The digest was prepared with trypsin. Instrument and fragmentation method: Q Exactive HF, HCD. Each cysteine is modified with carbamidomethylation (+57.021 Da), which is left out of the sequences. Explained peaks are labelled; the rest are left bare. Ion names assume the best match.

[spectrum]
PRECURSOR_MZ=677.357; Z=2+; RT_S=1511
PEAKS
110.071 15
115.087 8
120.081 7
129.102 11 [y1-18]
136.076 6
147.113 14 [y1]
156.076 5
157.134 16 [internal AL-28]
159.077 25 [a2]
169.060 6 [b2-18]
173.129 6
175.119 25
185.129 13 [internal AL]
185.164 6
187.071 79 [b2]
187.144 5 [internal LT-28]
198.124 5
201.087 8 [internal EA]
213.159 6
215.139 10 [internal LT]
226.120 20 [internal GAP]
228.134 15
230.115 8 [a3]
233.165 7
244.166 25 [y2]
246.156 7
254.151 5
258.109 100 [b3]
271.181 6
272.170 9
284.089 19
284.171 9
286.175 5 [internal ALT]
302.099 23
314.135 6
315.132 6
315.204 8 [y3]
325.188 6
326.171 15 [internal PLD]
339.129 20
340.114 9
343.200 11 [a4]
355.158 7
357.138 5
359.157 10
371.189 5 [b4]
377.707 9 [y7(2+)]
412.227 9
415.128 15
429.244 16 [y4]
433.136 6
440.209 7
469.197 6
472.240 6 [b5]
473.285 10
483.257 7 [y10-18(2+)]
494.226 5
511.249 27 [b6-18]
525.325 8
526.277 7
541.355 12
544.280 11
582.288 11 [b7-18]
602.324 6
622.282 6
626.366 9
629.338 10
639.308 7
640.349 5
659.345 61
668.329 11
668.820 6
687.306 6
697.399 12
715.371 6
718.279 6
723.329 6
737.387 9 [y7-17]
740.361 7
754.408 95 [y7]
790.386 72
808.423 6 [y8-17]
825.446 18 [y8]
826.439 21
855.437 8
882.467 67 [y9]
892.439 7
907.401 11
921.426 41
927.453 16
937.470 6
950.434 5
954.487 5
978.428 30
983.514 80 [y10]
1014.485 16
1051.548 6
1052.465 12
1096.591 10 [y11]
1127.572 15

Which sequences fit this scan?
GEALTGAPLDNAPK (firm)
Likely interfering peptide: EGDMMMGEQVAR [z=2] - 175.119 -> y1, 246.156 -> y2, 302.099 -> b3, 433.136 -> b4, 473.285 -> y4, 602.324 -> y5, 659.345 -> y6, 790.386 -> y7, 921.426 -> y8, 1052.465 -> y9